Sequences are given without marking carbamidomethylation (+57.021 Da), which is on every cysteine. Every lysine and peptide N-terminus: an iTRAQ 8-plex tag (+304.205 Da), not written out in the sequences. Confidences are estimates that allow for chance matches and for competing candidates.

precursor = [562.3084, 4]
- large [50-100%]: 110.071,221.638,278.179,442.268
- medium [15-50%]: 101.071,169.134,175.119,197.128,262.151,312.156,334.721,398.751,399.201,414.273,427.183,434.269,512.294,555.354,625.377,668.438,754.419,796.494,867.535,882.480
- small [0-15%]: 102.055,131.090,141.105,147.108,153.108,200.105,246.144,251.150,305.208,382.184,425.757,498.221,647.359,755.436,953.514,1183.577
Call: HLLQAPVDDAQEILHSR
Confidence: confident
Other contenders: none in contention
Molecular formula: C91[13C]7H160N29[15N]O30 | Calculated monoisotopic mass: 2245.2122 Da | Matched intensity: 89% | Bond coverage: 14 of 16 | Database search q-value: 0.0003 | Neutral mass: 2245.204 Da | Order taken from the database: P6-V7
Peak assignments:
b1: 442.268
b1^2: 221.638
H immonium: 110.071
b2^2: 278.179
b5^2: 434.269
b4^2: 398.751
int PV-CO: 169.134
Q immonium: 101.071
y4: 512.294
y6: 754.419
y5: 625.377
int PVDD: 427.183
b2: 555.354
y2: 262.151
b3: 668.438
y1: 175.119
a1: 414.273
b4: 796.494
int PVD: 312.156
b5: 867.535
b3^2: 334.721
int PV: 197.128
y7: 882.480
y10: 1183.577
int LH: 251.150
y8: 953.514
y3-NH3: 382.184
y3^2: 200.105
E immonium: 102.055
int PVDDA: 498.221
b9^2: 647.359
b5-NH3^2: 425.757

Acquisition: The sample was sourced from Capra hircus. Ovarian proteins extracted, trypsin digested, iTRAQ labelled and pooled; Easy-nLC 1200 C18 nano-LC (60 min gradient) coupled to Orbitrap Exploris 480, nano-ESI positive, data-dependent acquisition with HCD. Peptides were generated by digestion with trypsin.